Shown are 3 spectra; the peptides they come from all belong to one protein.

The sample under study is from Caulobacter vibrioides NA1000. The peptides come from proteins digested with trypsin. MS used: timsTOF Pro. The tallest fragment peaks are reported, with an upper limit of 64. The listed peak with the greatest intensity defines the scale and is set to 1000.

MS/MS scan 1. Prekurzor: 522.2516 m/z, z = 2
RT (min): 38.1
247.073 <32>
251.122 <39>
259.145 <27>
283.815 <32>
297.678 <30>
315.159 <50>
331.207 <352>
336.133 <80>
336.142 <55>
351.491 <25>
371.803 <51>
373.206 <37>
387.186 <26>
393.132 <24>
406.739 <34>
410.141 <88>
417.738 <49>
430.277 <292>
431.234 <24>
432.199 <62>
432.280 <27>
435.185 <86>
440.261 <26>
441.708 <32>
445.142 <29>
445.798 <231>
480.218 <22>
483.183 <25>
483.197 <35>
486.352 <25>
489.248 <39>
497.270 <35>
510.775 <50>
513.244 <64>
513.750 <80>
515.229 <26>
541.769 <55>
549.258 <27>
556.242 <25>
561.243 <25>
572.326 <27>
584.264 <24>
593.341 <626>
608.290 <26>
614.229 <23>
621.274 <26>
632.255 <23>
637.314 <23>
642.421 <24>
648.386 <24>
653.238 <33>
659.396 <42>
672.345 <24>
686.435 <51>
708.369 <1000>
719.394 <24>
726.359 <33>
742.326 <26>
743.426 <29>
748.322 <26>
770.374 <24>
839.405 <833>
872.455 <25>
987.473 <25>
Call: GFMDYVGVR - near certain, 99%
Annotated peaks:
mz,ion
331.207,y3+
430.277,y4+
593.341,y5+
708.369,y6+
839.405,y7+
336.142,b3+
614.229,b5+
513.244,p-H2O++
247.073,int MD
410.141,int MDY
435.185,int DYVG
513.750,p-H2O++ 13C

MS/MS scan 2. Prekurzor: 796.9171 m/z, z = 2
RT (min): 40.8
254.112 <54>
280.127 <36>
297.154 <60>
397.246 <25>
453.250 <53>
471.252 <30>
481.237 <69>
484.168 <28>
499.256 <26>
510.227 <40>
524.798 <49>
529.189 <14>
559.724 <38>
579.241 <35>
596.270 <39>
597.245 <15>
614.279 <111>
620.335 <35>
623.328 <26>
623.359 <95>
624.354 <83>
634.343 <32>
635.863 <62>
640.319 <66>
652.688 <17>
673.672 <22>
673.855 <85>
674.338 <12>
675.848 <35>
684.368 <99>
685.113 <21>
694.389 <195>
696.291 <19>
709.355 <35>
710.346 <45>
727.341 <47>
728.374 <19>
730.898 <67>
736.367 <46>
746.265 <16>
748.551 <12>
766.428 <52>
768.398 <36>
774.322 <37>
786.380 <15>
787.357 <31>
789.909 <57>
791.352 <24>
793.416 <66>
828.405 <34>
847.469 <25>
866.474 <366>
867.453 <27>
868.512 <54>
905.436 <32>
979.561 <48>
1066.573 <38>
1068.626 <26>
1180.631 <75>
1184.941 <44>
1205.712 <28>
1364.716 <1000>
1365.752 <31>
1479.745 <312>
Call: IDPSNSLTAAYALTR - near certain, 99%
Annotated peaks:
mz,ion
623.359,y5+
694.389,y6+
866.474,y8+
979.561,y9+
1180.631,y11+
634.343,y12++
1364.716,y13+
1479.745,y14+
614.279,b6+
828.405,b8+
524.798,y10-H2O++
673.855,y13-H2O++
596.270,b6-H2O+
597.245,b6-NH3+
709.355,b7-H2O+

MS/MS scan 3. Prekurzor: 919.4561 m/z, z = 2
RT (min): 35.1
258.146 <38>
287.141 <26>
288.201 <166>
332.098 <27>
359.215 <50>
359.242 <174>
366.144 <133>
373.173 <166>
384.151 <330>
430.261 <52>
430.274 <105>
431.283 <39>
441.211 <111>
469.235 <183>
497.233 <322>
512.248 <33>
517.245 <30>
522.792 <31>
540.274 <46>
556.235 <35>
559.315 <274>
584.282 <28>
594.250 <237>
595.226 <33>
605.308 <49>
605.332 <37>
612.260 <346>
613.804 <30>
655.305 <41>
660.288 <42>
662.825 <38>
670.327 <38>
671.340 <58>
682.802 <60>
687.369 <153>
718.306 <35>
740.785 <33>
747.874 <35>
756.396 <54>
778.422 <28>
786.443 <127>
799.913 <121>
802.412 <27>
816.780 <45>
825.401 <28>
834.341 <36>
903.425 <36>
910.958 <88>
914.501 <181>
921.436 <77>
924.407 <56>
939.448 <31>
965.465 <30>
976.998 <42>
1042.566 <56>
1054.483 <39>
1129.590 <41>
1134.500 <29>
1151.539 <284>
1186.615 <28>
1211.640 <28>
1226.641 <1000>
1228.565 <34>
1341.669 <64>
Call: [Gln->pyro-Glu]-QQSGLDPSQQVQEAALR - near certain, 99%
Annotated peaks:
mz,ion
288.201,y2+
359.242,y3+
430.274,y4+
559.315,y5+
687.369,y6+
786.443,y7+
914.501,y8+
1042.566,y9+
1129.590,y10+
1226.641,y11+
1341.669,y12+
671.340,y12++
756.396,y14++
799.913,y15++
384.151,b4+
497.233,b5+
612.260,b6+
924.407,b9+
1151.539,b11+
605.308,y11-NH3++
662.825,y12-NH3++
747.874,y14-NH3++
366.144,b4-H2O+
594.250,b6-H2O+
595.226,b6-NH3+
1134.500,b11-NH3+
469.235,a5+
258.146,int SGL
373.173,int SGLD
540.274,int PSQQV

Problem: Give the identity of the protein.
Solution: NAD-specific glutamate dehydrogenase GdhZ (gdhZ, A0A0H3C571).